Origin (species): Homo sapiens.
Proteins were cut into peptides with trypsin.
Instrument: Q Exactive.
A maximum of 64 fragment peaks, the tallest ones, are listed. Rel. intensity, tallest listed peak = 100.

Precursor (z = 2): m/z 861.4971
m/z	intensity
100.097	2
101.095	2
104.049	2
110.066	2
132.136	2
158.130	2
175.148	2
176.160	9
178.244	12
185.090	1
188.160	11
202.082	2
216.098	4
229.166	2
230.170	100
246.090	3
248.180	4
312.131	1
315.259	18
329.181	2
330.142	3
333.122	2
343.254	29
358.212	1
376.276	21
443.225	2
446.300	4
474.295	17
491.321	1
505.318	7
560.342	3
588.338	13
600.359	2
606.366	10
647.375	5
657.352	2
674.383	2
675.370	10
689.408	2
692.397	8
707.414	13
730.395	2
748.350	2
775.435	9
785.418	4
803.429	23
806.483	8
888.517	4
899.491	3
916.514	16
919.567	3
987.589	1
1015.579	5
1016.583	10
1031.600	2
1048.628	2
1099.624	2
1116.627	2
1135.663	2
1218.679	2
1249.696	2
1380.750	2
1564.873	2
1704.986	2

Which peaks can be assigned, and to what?
y1 (376.276); y2 (505.318); y3 (606.366); y4 (707.414); y5 (806.483); y6 (919.567); b1 (343.254); b2 (474.295); b3 (588.338); b4 (675.370); b5 (803.429); b6 (916.514); b7 (1015.579); b8 (1116.627); y4-H2O (689.408); b5-H2O (785.418); b6-NH3 (899.491); a1 (315.259); a2 (446.300); a3 (560.342); a4 (647.375); a5 (775.435); a6 (888.517); a7 (987.589); NS internal (202.082); SQ internal (216.098); MN internal (246.090); NSQ-H2O internal (312.131); SQL internal (329.181); NSQ internal (330.142); MNS internal (333.122); NSQL internal (443.225); cleaved tag (230.170)

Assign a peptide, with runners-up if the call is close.
(tmt)-LMNSQLVTTEK(tmt) (confidence 99%)

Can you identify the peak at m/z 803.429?
That's b5 at m/z 803.429, in other words the first 5 residues (LMNSQ), charge 1+.

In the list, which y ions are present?
y1, y2, y3, y4, y5 and y6.